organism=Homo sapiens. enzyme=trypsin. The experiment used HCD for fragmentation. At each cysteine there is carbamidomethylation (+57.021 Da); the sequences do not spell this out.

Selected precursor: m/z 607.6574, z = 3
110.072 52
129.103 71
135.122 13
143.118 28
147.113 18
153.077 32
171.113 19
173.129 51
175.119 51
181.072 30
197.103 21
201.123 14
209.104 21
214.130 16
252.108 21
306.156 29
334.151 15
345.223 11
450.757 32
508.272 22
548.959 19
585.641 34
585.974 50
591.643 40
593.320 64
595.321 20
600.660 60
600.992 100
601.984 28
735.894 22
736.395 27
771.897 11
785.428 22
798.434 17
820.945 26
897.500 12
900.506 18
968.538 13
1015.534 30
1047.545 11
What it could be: {"(+43.01)-HAVSEGTKAVTKYTSAK": 0.90}
Mods: carbamylation on the N-terminus
Matched intensity: 34%
Bond coverage: 7 of 16
Stretches of unproven order: S4-K8, T11-A16
Fragment matches:
mz,ion
147.113,y(1)
798.434,y(7)
897.500,y(8)
968.538,y(9)
735.894,y(14)++
785.428,y(15)++
820.945,y(16)++
181.072,b(1)
252.108,b(2)
129.103,y(1)-H2O
201.123,y(2)-NH3
153.077,a(1)
601.984,precursor-NH3+++
110.072,imm(H)
736.395,y(14)++ isotope